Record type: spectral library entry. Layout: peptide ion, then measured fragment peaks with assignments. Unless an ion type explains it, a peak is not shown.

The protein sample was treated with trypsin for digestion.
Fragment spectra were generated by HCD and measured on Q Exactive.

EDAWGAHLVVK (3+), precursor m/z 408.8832
86.097, int 100 (imm. L/I)
102.055, int 6 (a1+)
110.071, int 4 (imm. H)
129.102, int 36 (y1-H2O+)
130.086, int 8 (y1-NH3+)
147.112, int 12 (y1+)
159.091, int 26 (imm. W)
227.066, int 3 (b2-H2O+)
246.180, int 3 (y2+)
266.124, int 3 (internal-GAH)
298.199, int 8 (y5++)
362.228, int 21 (y7++)
446.753, int 9 (y8-NH3++)
455.266, int 6 (y8++)
723.448, int 7 (y7+)
Assignment confidence: 0.99

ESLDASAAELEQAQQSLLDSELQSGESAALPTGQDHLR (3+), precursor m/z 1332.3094
312.154, int 6 (b3-H2O+)
425.260, int 7 (y3+)
427.181, int 12 (b4-H2O+)
445.190, int 6 (b4+)
462.237, int 8 (y8++)
498.217, int 13 (b5-H2O+)
516.227, int 6 (b5+)
518.778, int 4 (y9++)
585.249, int 12 (b6-H2O+)
603.257, int 5 (b6+)
656.285, int 12 (b7-H2O+)
674.296, int 9 (b7+)
725.366, int 6 (y6+)
726.363, int 6 (y14++)
727.321, int 13 (b8-H2O+)
745.333, int 9 (b8+)
769.878, int 9 (y15++)
833.912, int 5 (y16++)
856.364, int 12 (b9-H2O+)
874.376, int 13 (b9+)
890.451, int 4 (y17++)
923.464, int 100 (y8+)
969.452, int 8 (b10-H2O+)
987.456, int 9 (b10+)
998.487, int 9 (y19++)
1036.547, int 19 (y9+)
1056.000, int 10 (y20++)
1107.586, int 15 (y10+)
1112.537, int 9 (y21++)
1116.496, int 8 (b11+)
1169.087, int 5 (y22++)
1178.619, int 6 (y11+)
1212.600, int 16 (y23++)
1244.563, int 5 (b12+)
1265.652, int 10 (y12+)
1276.633, int 9 (y24++)
1297.584, int 6 (b13-H2O+)
1315.590, int 6 (b13+)
1340.665, int 13 (y25++)
1376.177, int 23 (y26++)
1431.697, int 12 (y27-NH3++)
1440.204, int 19 (y27++)
1451.718, int 6 (y14+)
1495.727, int 7 (y28-H2O++)
1504.727, int 27 (y28++)
1538.747, int 10 (y15+)
1561.270, int 25 (y29++)
1571.727, int 4 (b15+)
1616.786, int 5 (y30-H2O++)
1625.792, int 22 (y30++)
1652.802, int 6 (y31-NH3++)
1661.311, int 30 (y31++)
1666.812, int 5 (y16+)
1696.827, int 21 (y32++)
1731.825, int 5 (y33-NH3++)
1740.340, int 23 (y33++)
1775.853, int 6 (y34++)
1833.364, int 6 (y35++)
1995.962, int 9 (y19+)
Assignment confidence: 0.99